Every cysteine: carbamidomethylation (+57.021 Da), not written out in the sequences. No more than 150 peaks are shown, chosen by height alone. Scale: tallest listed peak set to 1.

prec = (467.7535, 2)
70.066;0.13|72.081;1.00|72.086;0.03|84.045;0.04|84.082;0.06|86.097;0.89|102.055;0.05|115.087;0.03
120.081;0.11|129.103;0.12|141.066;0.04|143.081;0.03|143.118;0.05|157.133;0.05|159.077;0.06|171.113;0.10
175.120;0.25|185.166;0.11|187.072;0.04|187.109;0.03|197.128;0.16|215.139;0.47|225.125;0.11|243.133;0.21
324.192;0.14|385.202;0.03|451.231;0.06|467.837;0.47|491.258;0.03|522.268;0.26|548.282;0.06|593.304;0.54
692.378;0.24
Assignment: ELVAAFER (high, 99%)
Modified residues: none | Molecular formula: C42H67N11O13 | Calculated mass: 933.4920 Da | Error: +0.5 ppm | Backbone bonds with an ion: 5 of 7 | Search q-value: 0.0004 | Protein: UDP-glucose 4-epimerase (galE, A0A4Y4B4U9) | Neutral mass: 933.492 Da
Fragment matches: 72.08 -> immonium V, 84.05 -> immonium E-H2O, 86.10 -> immonium L/I, 102.06 -> a1, 115.09 -> AA-CO internal, 120.08 -> immonium F, 143.08 -> AA internal, 143.12 -> VA-CO internal, 171.11 -> VA internal, 175.12 -> y1, 215.14 -> a2, 225.13 -> b2-H2O, 243.13 -> b2, 324.19 -> b3-H2O, 451.23 -> y3, 522.27 -> y4, 593.30 -> y5, 692.38 -> y6

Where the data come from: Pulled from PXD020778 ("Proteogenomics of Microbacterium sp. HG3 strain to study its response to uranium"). The sample was sourced from Microbacterium sp. Sample details: strain: HG3. The sample was digested using trypsin. Instrument | Q Exactive HF.